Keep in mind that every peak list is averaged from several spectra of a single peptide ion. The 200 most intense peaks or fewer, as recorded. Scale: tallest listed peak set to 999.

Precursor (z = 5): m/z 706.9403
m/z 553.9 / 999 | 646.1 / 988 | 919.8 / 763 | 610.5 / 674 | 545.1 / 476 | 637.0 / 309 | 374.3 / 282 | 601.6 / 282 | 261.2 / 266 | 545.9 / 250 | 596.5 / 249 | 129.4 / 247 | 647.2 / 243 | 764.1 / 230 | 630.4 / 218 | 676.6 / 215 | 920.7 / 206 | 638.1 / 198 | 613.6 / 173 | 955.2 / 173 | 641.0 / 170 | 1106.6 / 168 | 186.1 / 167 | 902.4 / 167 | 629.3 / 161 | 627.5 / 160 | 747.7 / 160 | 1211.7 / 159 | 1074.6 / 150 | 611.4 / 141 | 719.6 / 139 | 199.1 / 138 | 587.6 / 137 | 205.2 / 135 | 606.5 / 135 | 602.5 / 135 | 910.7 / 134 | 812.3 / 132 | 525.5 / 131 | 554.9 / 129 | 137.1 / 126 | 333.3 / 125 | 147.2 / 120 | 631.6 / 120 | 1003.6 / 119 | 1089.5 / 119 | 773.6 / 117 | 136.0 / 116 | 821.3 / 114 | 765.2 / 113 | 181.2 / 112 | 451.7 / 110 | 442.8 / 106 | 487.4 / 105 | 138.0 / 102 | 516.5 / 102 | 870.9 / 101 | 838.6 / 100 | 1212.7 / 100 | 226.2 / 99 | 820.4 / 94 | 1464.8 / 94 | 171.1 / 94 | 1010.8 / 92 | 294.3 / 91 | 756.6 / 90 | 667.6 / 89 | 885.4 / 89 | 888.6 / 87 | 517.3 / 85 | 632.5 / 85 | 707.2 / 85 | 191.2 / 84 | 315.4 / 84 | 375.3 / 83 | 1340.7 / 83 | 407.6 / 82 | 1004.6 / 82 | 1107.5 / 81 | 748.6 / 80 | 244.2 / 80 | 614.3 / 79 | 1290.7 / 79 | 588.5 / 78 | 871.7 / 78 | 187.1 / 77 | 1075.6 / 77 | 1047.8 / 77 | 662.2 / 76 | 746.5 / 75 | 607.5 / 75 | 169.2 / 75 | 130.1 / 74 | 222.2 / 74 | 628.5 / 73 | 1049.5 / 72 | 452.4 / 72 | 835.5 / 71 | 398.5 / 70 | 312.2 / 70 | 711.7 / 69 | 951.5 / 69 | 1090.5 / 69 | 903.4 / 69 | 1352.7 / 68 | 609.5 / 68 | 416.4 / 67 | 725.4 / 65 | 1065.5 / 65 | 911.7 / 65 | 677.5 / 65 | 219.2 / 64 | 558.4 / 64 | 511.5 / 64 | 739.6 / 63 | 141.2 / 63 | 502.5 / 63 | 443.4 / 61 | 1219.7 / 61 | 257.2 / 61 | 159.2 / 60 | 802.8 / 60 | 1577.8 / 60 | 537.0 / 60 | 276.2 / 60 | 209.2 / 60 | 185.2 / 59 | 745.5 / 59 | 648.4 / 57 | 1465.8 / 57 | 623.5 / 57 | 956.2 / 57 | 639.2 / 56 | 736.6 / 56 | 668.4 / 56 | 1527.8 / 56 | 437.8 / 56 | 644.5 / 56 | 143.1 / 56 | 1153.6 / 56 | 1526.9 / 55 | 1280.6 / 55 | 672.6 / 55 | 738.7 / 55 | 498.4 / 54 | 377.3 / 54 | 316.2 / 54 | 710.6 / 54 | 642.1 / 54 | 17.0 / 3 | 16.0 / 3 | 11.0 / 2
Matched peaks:
  553.9 b10++
  646.1 b12++
  919.8 y16++
  610.5 b11++
  637.0 y17+++
  374.3 y3
  261.2 y2
  764.1 y13++
  613.6 y16+++
  955.2 y17++
  1106.6 b10
  902.4 b8
  629.3 b5-H2O
  747.7 y20+++ or b14++
  1211.7 y11
  1074.6 y10
  719.6 b13++
  606.5 y11++
  525.5 b9++
  147.2 y1
  1003.6 y9
  1089.5 b10-NH3
  451.7 b8++
  487.4 y4
  838.6 b16-H2O++
  1212.7 y11 isotope
  885.4 b8-NH3
  888.6 y8
  375.3 y3 isotope
  1340.7 y12
  1004.6 y9 isotope
  1107.5 b10 isotope
  244.2 y2-NH3 or y4++
  1290.7 b12
  1075.6 y10 isotope
  1049.5 b9
  1090.5 b10-NH3 isotope
  903.4 b8 isotope
  558.4 y5
  1219.7 b11
  159.2 imm(W)
  1527.8 y13 isotope
  1526.9 y13
  672.6 y6
  377.3 b3-H2O
Best match: QEHHDPSAFGLAFGQAPTIWEHADDTNAILNK
Assignment confidence: confident, 99%
Runners-up: none in contention
Formula: C157H228N44O50
Monoisotopic mass: 3529.6651 Da
Backbone bonds with an ion: 20 of 31

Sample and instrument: Sample: Zea mays. Which fragmentation method? HCD. The fragment scans are low resolution (about ±0.5 m/z).